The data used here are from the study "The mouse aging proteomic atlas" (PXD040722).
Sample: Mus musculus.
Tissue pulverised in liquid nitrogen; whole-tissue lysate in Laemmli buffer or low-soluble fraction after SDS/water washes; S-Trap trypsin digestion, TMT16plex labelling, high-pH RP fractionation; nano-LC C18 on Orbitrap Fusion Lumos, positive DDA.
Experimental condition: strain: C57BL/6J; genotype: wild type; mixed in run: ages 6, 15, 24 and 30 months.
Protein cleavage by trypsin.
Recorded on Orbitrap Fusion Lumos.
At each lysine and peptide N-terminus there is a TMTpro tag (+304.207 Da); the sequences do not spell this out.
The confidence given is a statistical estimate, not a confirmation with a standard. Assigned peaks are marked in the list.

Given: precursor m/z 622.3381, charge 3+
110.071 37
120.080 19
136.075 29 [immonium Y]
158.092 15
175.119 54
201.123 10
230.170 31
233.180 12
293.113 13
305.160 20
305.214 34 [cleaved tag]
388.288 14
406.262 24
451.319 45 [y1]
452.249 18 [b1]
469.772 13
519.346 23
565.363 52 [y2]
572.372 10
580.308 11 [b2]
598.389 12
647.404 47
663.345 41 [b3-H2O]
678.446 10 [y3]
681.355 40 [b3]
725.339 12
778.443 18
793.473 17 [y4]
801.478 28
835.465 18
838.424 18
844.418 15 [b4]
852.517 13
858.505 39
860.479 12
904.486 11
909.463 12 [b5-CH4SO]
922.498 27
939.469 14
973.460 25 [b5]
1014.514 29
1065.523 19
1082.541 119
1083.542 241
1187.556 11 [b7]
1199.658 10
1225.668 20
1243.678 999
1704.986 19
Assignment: M(ox)QTYEVDLNK
How sure: 90%
Mods: oxidation on M1
Calculated mass: 1863.9897 Da
Error: +1.5 ppm
Intensity explained: 15%
Cleavages seen: 9 of 9
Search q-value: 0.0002
Precursor neutral mass: 1863.992 Da